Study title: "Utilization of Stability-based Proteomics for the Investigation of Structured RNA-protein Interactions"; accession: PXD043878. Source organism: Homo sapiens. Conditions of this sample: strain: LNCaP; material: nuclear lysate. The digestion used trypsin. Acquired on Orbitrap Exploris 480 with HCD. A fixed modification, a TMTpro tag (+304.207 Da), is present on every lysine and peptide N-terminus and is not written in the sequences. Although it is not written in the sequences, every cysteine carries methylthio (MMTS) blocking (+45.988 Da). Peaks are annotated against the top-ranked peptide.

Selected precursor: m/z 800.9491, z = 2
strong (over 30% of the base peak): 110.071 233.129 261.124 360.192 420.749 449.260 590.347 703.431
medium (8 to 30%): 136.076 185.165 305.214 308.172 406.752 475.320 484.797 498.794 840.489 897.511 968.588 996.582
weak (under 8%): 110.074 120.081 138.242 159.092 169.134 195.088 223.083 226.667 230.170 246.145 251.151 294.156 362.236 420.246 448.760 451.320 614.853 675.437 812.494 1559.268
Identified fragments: imm. H at 110.071 | imm. Y at 136.076 | HG internal at 195.088 | PY-CO internal at 233.129 | y2 at 246.145 | IH internal at 251.151 | PY internal at 261.124 | HGV internal at 294.156 | cleaved tag at 305.214 | IHG internal at 308.172 | VPY internal at 360.192 | b1 at 362.236 | b6^2+ at 449.260 | b2 at 475.320 | b7^2+ at 498.794 | b3 at 590.347 | a4 at 675.437 | b4 at 703.431 | a5 at 812.494 | b5 at 840.489 | b6 at 897.511 | a7 at 968.588 | b7 at 996.582
Proposed sequence: GIDIHGVPYVIN
How sure: confident
Mods: only the fixed ones
Calculated monoisotopic mass: 1599.8945 Da
Matched intensity: 80%
Protein: ATP-dependent RNA helicase DDX1 (DDX1, Q92499)
Taxon: Homo sapiens
Stretches of unproven order: P8-V10, I11-N12